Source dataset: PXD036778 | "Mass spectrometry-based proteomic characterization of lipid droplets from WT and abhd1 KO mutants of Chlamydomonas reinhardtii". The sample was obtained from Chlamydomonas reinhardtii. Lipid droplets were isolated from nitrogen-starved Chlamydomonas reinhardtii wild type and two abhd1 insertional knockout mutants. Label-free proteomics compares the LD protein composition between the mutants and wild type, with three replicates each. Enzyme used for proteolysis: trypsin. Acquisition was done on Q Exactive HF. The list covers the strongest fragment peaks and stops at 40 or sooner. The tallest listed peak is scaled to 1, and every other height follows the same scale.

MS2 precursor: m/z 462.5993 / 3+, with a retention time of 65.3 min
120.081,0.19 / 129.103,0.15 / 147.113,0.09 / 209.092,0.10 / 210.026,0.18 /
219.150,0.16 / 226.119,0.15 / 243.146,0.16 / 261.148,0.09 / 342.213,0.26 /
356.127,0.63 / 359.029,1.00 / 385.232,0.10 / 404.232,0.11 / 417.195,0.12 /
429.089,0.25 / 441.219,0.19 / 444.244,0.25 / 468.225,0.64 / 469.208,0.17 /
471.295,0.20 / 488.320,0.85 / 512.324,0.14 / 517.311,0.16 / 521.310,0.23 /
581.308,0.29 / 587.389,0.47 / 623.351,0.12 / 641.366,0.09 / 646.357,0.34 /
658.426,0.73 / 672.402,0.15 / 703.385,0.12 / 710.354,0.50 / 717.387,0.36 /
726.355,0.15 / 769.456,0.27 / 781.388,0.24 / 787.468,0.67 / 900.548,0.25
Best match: QPM(+15.99)LLEAVNKVK (prob. 99%)
PTMs: oxidation on M3 | Formula: C61H108N16O18S | Monoisotopic mass: 1384.7748 Da | Precursor error: +0.9 ppm | Intensity explained: 61% | Bond coverage: 7 of 11 | From protein: Peroxisomal biogenesis factor 11 (CHLRE_06g263300v5, A0A2K3DMT5) | Organism: Chlamydomonas reinhardtii | Observed mass: 1384.776 Da | Stretches of unproven order: Q1-P2, M3-L4, N9-V11
Peaks accounted for: 129.103 -> y1-H2O, 147.113 -> y1, 209.092 -> b2-NH3, 226.119 -> b2, 243.146 -> int(NK), 342.213 -> int(VNK), 356.127 -> b3-NH3, 385.232 -> y7-H2O^2+, 468.225 -> b4-H2O, 469.208 -> b4-NH3, 471.295 -> y4-NH3, 488.320 -> y4, 581.308 -> b5-H2O, 587.389 -> y5, 658.426 -> y6, 710.354 -> b6-H2O, 769.456 -> y7-H2O, 781.388 -> b7-H2O, 787.468 -> y7, 900.548 -> y8